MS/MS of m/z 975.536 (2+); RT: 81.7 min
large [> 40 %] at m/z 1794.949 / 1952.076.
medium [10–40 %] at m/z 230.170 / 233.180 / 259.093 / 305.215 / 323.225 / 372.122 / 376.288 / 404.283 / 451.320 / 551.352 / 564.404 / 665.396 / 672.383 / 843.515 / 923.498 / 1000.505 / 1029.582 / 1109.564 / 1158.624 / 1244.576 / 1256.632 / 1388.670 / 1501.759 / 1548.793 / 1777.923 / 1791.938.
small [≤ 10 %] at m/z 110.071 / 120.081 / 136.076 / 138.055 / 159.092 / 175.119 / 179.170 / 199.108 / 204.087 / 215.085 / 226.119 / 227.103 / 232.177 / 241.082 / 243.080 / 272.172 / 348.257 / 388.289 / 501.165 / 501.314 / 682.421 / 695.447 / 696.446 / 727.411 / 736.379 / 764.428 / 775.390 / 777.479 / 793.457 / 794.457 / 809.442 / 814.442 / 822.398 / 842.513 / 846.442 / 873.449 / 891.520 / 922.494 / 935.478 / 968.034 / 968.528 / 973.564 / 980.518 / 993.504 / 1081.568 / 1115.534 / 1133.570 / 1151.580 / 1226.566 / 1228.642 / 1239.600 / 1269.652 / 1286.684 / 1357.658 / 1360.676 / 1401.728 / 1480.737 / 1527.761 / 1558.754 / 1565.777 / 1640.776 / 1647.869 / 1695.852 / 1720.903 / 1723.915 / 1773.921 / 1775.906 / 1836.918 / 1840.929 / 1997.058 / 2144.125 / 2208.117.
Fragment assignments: y1 +K(tmtpro) 451.32, y2 +L 564.40, y3 +M 695.45, y4 +F 842.51, b1 +(tmtpro)-V 404.28, b2 +F 551.35, b3 +N 665.40, b4 +Q 793.46, b5 +E 922.49, a1 376.29, Imm-F 120.08, whole tag 305.22
Peptide matches:
  (tmtpro)-VFNQEGEFMLK(tmtpro) - secure
Theoretical neutral mass: 1949.0578 Da | Intensity explained: 19% | Bond coverage: 9 of 10 | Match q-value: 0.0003 | From protein: Tripartite motif-containing protein 2 (Trim2, D3ZQG6) | Taxon: Rattus norvegicus

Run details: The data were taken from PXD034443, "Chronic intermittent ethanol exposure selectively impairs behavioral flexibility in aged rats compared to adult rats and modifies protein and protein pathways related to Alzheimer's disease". The specimen is from Rattus norvegicus. Protein digestion was performed with trypsin. The experiment used Q Exactive HF as its mass spectrometer.